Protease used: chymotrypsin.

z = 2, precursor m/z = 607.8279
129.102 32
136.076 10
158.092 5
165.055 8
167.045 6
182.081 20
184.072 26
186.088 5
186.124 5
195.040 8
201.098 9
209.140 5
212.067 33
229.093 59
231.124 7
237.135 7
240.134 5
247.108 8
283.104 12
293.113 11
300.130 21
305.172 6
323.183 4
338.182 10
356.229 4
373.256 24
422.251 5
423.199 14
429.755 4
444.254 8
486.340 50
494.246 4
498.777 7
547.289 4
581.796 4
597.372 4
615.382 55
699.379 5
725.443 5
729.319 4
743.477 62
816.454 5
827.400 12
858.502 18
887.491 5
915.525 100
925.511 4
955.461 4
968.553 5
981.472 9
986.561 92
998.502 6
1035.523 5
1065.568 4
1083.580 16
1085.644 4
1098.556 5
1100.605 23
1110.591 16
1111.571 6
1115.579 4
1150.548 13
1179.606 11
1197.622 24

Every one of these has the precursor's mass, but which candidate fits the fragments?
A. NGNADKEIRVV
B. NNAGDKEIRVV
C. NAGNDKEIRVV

Candidate B. Compare the matched b and y ions: 9 for A, 13 for B and 10 for C.

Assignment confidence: confident
Marked peaks:
int(NA-CO) 158.09
int(NA) 186.09
a2 201.10
b2-NH3 212.07
b2 229.09
b3-NH3 283.10
b3 300.13
y3-NH3 356.23
y3 373.26
y7++ 429.76
y4 486.34
y5-H2O 597.37
y5 615.38
b7 729.32
y6 743.48
y7 858.50
y8 915.53
y9-H2O 968.55
b9-NH3 981.47
y9 986.56
b9 998.50
y10-NH3 1083.58
y10 1100.61